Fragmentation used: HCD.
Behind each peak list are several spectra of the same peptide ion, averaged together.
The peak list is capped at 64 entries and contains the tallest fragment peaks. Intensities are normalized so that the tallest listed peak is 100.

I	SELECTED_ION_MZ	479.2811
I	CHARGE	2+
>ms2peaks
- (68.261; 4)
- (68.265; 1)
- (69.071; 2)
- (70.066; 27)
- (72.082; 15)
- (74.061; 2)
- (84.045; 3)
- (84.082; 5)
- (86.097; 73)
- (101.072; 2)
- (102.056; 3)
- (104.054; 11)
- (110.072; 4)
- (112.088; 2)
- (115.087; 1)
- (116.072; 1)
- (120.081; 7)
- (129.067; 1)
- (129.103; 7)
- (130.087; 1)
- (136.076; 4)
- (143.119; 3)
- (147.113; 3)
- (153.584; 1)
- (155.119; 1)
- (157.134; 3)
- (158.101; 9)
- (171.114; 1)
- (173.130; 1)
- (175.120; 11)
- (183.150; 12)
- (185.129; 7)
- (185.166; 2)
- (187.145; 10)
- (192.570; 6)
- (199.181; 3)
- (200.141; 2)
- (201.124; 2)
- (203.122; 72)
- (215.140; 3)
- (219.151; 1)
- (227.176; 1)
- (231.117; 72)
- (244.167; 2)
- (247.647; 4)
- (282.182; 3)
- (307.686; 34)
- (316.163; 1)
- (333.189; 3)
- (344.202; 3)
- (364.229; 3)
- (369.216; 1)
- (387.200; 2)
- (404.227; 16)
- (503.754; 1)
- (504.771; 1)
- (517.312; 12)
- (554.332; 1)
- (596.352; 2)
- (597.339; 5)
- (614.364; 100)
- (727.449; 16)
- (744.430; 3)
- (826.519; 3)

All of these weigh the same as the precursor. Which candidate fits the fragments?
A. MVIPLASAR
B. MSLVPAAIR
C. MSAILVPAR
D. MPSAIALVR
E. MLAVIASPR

A, i.e. MVIPLASAR. How many b and y ions match? 11 for A, 2 for B, 2 for C, 2 for D and 3 for E.

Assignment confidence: very high, 99%
Peaks accounted for:
70.066: Imm-P
72.082: Imm-V
86.097: Imm-L/I
104.054: Imm-M
112.088: Imm-R-NH3
157.134: LA-CO internal
175.120: y1+
185.129: LA internal
203.122: a2+
231.117: b2+
282.182: PLA internal
307.686: y6++
316.163: y3-NH3+
333.189: y3+
344.202: b3+
364.229: y7++
369.216: PLAS internal
387.200: y4-NH3+
404.227: y4+
517.312: y5+
596.352: y6-H2O+
597.339: y6-NH3+
614.364: y6+
727.449: y7+
826.519: y8+